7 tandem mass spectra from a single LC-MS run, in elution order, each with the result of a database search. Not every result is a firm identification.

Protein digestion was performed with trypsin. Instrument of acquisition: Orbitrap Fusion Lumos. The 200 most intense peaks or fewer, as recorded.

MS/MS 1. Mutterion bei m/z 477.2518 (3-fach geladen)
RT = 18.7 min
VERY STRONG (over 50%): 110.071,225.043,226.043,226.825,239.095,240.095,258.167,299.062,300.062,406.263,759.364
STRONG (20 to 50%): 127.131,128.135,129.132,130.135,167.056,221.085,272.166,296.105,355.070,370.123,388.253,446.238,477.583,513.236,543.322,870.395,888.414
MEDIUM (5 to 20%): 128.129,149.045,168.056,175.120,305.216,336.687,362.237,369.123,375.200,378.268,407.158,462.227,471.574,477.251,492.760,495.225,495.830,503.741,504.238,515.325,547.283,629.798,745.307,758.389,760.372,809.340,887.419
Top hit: [+304.2071]-THEQT[-18.0106]TAAER
Confidence: 80%
Competing matches: [+304.2071]-THE[-18.0106]QTTAAER (prob. 5%)
Matched peaks for the leading candidate: 110.071 -> immonium H; 127.131 -> reporter; 128.129 -> reporter; 128.135 -> reporter; 129.132 -> reporter; 130.135 -> reporter; 175.120 -> y1; 272.166 -> b2^2+; 305.216 -> whole tag; 336.687 -> b3^2+; 375.200 -> y3; 378.268 -> a1; 406.263 -> b1; 446.238 -> y4; 471.574 -> prec-NH3^3+; 477.251 -> prec^3+; 492.760 -> b6^2+; 503.741 -> y9-H2O^2+; 504.238 -> y9-NH3^2+; 515.325 -> a2; 543.322 -> b2; 547.283 -> y5; 758.389 -> y7; 870.395 -> y8-NH3; 887.419 -> y8

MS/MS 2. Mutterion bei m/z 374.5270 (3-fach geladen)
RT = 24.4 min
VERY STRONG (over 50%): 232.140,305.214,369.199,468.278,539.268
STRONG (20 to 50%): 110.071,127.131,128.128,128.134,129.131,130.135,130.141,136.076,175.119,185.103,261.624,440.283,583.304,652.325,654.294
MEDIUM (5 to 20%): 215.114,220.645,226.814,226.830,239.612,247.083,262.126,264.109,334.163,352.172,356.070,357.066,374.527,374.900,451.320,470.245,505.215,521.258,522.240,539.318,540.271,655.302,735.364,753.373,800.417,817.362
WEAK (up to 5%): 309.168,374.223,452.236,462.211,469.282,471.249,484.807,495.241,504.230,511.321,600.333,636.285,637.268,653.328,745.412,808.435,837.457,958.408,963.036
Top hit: [+304.2071]-YDS[-18.0106]THGR
Confidence: 80%
Competing matches: [+304.2071]-YDST[-18.0106]HGR (prob. 5%)
Matched peaks for the leading candidate: 110.071 -> immonium H; 127.131 -> reporter; 128.128 -> reporter; 128.134 -> reporter; 129.131 -> reporter; 130.135 -> reporter; 130.141 -> reporter; 136.076 -> immonium Y; 175.119 -> y1; 185.103 -> y3^2+; 215.114 -> y2-NH3; 232.140 -> y2; 261.624 -> y5-NH3^2+; 262.126 -> y5-NH3^2+ isotope; 305.214 -> whole tag; 352.172 -> y3-NH3; 369.199 -> y3; 374.527 -> prec^3+; 440.283 -> a1; 452.236 -> y4-H2O; 468.278 -> b1; 469.282 -> b1 isotope; 470.245 -> y4; 471.249 -> y4 isotope; 521.258 -> y5-H2O; 522.240 -> y5-NH3; 539.268 -> y5; 540.271 -> y5 isotope; 583.304 -> b2; 636.285 -> y6-H2O; 637.268 -> y6-NH3; 652.325 -> b3; 653.328 -> b3 isotope; 654.294 -> y6; 655.302 -> y6 isotope; 735.364 -> b4-H2O; 753.373 -> b4

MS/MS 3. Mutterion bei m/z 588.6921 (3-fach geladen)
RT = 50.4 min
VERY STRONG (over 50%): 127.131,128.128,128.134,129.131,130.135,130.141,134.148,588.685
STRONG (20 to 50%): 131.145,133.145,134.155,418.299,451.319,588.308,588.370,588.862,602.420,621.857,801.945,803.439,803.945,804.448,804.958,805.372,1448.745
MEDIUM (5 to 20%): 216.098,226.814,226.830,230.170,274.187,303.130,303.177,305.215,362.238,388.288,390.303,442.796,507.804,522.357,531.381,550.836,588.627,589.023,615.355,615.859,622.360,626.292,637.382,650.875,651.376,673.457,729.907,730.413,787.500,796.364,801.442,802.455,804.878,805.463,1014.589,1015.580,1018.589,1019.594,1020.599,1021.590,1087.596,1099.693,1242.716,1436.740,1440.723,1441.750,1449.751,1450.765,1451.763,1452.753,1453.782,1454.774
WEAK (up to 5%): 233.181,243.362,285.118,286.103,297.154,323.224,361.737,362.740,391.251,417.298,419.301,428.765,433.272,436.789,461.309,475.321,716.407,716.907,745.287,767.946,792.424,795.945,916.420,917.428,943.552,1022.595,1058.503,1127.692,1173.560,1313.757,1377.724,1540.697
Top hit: [+304.2071]-RPTQLNLN[+0.9840]AK[+304.2071]
Confidence: 95%
Competing matches: none
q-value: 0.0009; Organism: Bdellovibrio bacteriovorus
Matched peaks: 127.131 -> reporter; 128.128 -> reporter; 128.134 -> reporter; 129.131 -> reporter; 130.135 -> reporter; 130.141 -> reporter; 131.145 -> reporter; 133.145 -> reporter; 134.148 -> reporter; 134.155 -> reporter; 305.215 -> whole tag; 451.319 -> y1; 461.309 -> b1; 507.804 -> b6^2+; 522.357 -> y2; 621.857 -> b8^2+; 622.360 -> b8^2+ isotope; 637.382 -> y3; 1014.589 -> b6; 1099.693 -> a7; 1127.692 -> b7; 1242.716 -> b8; 1313.757 -> b9

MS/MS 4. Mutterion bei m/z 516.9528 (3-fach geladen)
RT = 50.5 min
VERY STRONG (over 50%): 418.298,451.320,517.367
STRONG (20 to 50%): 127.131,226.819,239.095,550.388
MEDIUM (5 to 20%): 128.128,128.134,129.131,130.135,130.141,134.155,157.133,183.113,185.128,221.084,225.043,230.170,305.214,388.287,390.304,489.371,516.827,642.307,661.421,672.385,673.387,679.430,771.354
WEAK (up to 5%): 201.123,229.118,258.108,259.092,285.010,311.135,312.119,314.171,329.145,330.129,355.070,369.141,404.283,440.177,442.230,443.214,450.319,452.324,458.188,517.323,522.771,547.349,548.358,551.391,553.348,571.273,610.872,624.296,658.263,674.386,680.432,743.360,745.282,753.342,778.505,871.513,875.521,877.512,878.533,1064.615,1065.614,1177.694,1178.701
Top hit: ALEEAGAEVEVK[+304.2071]
Confidence: 99%
Competing matches: none
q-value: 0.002
Matched peaks: 127.131 -> reporter; 128.128 -> reporter; 128.134 -> reporter; 129.131 -> reporter; 130.135 -> reporter; 130.141 -> reporter; 134.155 -> reporter; 157.133 -> a2; 185.128 -> b2; 258.108 -> internal-EAG; 305.214 -> whole tag; 312.119 -> internal-EEA-H2O; 314.171 -> b3; 329.145 -> internal-EAGA; 330.129 -> internal-EEA; 443.214 -> b4; 451.320 -> y1; 452.324 -> y1 isotope; 550.388 -> y2; 551.391 -> y2 isotope; 571.273 -> b6; 624.296 -> b7-H2O; 642.307 -> b7; 661.421 -> y3-H2O; 679.430 -> y3; 680.432 -> y3 isotope; 743.360 -> a8; 753.342 -> b8-H2O; 771.354 -> b8; 778.505 -> y4

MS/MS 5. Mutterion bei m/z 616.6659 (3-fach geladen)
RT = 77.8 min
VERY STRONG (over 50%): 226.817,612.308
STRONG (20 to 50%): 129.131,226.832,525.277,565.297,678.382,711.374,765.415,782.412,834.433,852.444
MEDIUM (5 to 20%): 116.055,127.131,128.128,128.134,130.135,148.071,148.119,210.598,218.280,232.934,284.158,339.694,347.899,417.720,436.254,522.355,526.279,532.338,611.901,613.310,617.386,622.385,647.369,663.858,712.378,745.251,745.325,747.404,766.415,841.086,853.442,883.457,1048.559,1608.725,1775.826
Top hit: [+304.2071]-MELSSLTAVSPVD[-18.0106]GR
Confidence: 85%
Competing matches: none
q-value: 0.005
Matched peaks: 127.131 -> reporter; 128.128 -> reporter; 128.134 -> reporter; 129.131 -> reporter; 130.135 -> reporter; 284.158 -> internal-VSP; 436.254 -> b1; 525.277 -> y5; 526.279 -> y5 isotope; 565.297 -> b2; 612.308 -> y6; 613.310 -> y6 isotope; 678.382 -> b3; 711.374 -> y7; 712.378 -> y7 isotope; 747.404 -> b4-H2O; 765.415 -> b4; 766.415 -> b4 isotope; 782.412 -> y8; 834.433 -> b5-H2O; 852.444 -> b5; 853.442 -> b5 isotope; 883.457 -> y9; 1048.559 -> b7-H2O

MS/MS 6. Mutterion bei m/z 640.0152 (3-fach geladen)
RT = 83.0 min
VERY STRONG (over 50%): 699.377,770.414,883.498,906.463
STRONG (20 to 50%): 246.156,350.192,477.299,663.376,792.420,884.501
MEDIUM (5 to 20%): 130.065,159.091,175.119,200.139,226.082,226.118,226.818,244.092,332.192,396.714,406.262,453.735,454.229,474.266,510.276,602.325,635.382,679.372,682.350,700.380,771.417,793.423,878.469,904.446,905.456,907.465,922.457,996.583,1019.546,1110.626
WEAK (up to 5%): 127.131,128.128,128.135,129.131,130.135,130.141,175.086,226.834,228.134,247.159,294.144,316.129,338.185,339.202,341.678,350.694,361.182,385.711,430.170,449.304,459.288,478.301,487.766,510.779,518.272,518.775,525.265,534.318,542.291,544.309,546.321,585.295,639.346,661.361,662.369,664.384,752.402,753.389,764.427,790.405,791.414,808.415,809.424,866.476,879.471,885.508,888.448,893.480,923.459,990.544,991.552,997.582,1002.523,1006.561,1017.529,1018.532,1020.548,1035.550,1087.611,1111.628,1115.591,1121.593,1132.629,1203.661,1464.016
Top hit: [+304.2071]-TAW[+15.9949]ENIIAPQLDAR
Confidence: 45%
Competing matches: none
Matched peaks: 127.131 -> reporter; 128.128 -> reporter; 128.135 -> reporter; 129.131 -> reporter; 130.135 -> reporter; 130.141 -> reporter; 159.091 -> immonium W; 175.119 -> y1; 200.139 -> internal-NI-CO; 226.082 -> internal-EN-H2O; 226.118 -> internal-PQ; 228.134 -> internal-NI; 244.092 -> internal-EN; 246.156 -> y2; 247.159 -> y2 isotope; 339.202 -> internal-PQL; 341.678 -> y6-NH3^2+; 350.192 -> y6^2+; 350.694 -> y6^2+ isotope; 361.182 -> y3; 385.711 -> y7^2+; 406.262 -> b1; 449.304 -> a2; 454.229 -> internal-PQLD; 459.288 -> b2-H2O; 474.266 -> y4; 477.299 -> b2; 478.301 -> b2 isotope; 525.265 -> internal-PQLDA; 585.295 -> y5-NH3; 602.325 -> y5; 661.361 -> b3-H2O; 679.372 -> b3; 682.350 -> y6-NH3; 699.377 -> y6; 700.380 -> y6 isotope; 752.402 -> y7-H2O; 753.389 -> y7-NH3; 770.414 -> y7; 771.417 -> y7 isotope; 790.405 -> b4-H2O; 808.415 -> b4; 809.424 -> b4 isotope; 866.476 -> y8-NH3; 883.498 -> y8; 884.501 -> y8 isotope; 885.508 -> y8 2nd isotope; 904.446 -> b5-H2O; 922.457 -> b5; 923.459 -> b5 isotope; 996.583 -> y9; 997.582 -> y9 isotope; 1017.529 -> b6-H2O; 1018.532 -> b6-H2O isotope; 1035.550 -> b6; 1110.626 -> y10; 1111.628 -> y10 isotope

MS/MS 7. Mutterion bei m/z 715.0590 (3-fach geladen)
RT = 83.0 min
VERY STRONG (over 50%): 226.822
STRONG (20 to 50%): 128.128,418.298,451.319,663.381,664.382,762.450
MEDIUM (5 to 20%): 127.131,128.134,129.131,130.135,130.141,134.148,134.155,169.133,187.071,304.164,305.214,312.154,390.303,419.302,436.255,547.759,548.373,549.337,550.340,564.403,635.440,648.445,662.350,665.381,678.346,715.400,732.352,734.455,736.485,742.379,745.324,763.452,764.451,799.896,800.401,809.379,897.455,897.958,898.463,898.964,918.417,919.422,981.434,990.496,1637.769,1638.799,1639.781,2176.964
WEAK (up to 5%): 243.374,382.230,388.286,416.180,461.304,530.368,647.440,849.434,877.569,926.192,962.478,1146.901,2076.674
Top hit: [+304.2071]-MPEM[+15.9949]N[+0.9840]GLEALTAIK[+304.2071]
Confidence: 90%
Competing matches: none
Organism: Bdellovibrio bacteriovorus
Matched peaks: 127.131 -> reporter; 128.128 -> reporter; 128.134 -> reporter; 129.131 -> reporter; 130.135 -> reporter; 130.141 -> reporter; 134.148 -> reporter; 134.155 -> reporter; 305.214 -> whole tag; 436.255 -> b1; 451.319 -> y1; 564.403 -> y2; 635.440 -> y3; 662.350 -> b3; 736.485 -> y4; 809.379 -> b4; 981.434 -> b6